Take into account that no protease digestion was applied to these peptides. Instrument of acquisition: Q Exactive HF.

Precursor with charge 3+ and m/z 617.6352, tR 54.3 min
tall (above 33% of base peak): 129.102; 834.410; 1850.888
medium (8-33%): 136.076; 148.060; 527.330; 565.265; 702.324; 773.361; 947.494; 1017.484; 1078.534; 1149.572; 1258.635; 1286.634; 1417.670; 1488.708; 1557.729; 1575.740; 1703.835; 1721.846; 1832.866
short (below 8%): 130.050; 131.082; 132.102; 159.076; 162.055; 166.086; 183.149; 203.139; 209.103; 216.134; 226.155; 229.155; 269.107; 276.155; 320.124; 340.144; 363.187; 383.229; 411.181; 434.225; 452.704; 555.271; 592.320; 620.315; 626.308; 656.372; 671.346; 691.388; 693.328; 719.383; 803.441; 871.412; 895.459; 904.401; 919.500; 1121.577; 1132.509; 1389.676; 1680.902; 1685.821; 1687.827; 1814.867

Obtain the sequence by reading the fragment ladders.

Precursor m/z 617.6352, charge 3+, neutral mass 1849.884 Da.

From the C-terminus, the y series, with water plus one proton (19.018) as its origin:
y1 148.060: +129.042 = E
y2 276.155: +128.095 = K
y3 363.187: +87.032 = S
y4 434.225: +71.038 = A
y5 565.265: +131.040 = M
y6 702.324: +137.059 = H
y7 773.361: +71.037 = A
y8 904.401: +131.040 = M
y9 1017.484: +113.083 = L/I
y10 1132.509: +115.025 = D
y? 1687.827: +555.318 = a gap that this step does not resolve
From: last y ion; to: whole peptide (MH+); difference: 163.06 = Y

Series: b; read from: N-terminus; start: a proton (1.007):
b? 620.315: +619.308 = a gap that this step does not resolve
b? 719.383: +99.068 = V
b? 834.410: +115.027 = D
b? 947.494: +113.084 = L/I
b? 1078.534: +131.040 = M
b? 1149.572: +71.038 = A
b? 1286.634: +137.062 = H
b? 1417.670: +131.036 = M
b? 1488.708: +71.038 = A
b? 1575.740: +87.032 = S
b? 1703.835: +128.095 = K
Last b ion to whole peptide (MH+, less water): 129.05 = E

Between the cleavages of b 620.315 and y 1687.827, by the precursor mass: 456.24 = a gap that this step does not resolve

From these steps alone: Y(456.24 Da)VDLMAHMASKE. Leu and Ile weigh the same, so both are written L.

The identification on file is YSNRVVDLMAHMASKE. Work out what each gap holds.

456.24 = SNRV (calculated 456.244)
Total: 1849.881 Da calculated, 1849.884 Da from the precursor.

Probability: 0.99
Annotation: [(148.060, "y1"), (276.155, "y2"), (363.187, "y3"), (434.225, "y4"), (565.265, "y5"), (702.324, "y6"), (773.361, "y7"), (904.401, "y8"), (452.704, "y8(2+)"), (1017.484, "y9"), (1132.509, "y10"), (1687.827, "y15"), (620.315, "b5"), (719.383, "b6"), (834.410, "b7"), (947.494, "b8"), (1078.534, "b9"), (1149.572, "b10"), (1286.634, "b11"), (1417.670, "b12"), (1488.708, "b13"), (1575.740, "b14"), (1703.835, "b15"), (130.050, "y1-H2O"), (209.103, "y4-NH3(2+)"), (1557.729, "b14-H2O"), (1685.821, "b15-H2O"), (592.320, "a5"), (691.388, "a6"), (919.500, "a8"), (1121.577, "a10"), (1258.635, "a11"), (1389.676, "a12"), (1850.888, "prec"), (131.082, "int. AS-CO"), (159.076, "int. AS"), (216.134, "int. SK"), (269.107, "int. HM"), (340.144, "int. MAH"), (411.181, "int. AHMA"), (136.076, "Y immonium")]